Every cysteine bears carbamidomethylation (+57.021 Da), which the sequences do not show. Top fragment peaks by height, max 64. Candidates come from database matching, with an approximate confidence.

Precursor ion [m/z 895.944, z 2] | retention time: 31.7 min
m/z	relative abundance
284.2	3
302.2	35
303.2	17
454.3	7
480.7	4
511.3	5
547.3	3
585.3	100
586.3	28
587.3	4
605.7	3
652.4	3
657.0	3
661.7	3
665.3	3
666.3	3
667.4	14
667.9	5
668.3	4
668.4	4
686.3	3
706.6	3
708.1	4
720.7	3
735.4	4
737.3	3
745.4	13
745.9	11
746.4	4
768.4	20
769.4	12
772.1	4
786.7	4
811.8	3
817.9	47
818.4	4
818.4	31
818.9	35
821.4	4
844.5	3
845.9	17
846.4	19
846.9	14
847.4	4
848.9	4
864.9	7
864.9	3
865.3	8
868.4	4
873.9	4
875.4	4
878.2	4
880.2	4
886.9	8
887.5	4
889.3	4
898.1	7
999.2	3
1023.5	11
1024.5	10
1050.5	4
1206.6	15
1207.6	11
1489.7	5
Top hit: GVPAEGRTPPPFPGEPW, probability 0.99
Modifications: none
Chemical formula: C84H119N21O23
Monoisotopic mass: 1789.8788 Da
Share of listed intensity explained: 51%
Cleavages seen: 8 of 16
Protein match: Heat shock protein beta-8 (HSPB8, Q9UJY1)
Peak labels:
585.3  y_5
817.9  y_15++
302.2  y_2
586.3  y_5 13C
768.4  b_8
1206.6  b_12
667.4  b_7
745.4  b_15++
1023.5  y_9
1207.6  b_12 13C
865.3  b_9
886.9  parent-H2O++
454.3  b_5
511.3  b_6
1489.7  b_15
284.2  y_2-H2O

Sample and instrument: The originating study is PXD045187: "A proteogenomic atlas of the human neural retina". Organism: Homo sapiens. Conditions of this sample: material: neural retina; clinical group: healthy (no visual impairment). Proteins were cut into peptides with chymotrypsin. Spectra were acquired on timsTOF Pro 2. Expect fragment mass errors of up to 0.5 m/z.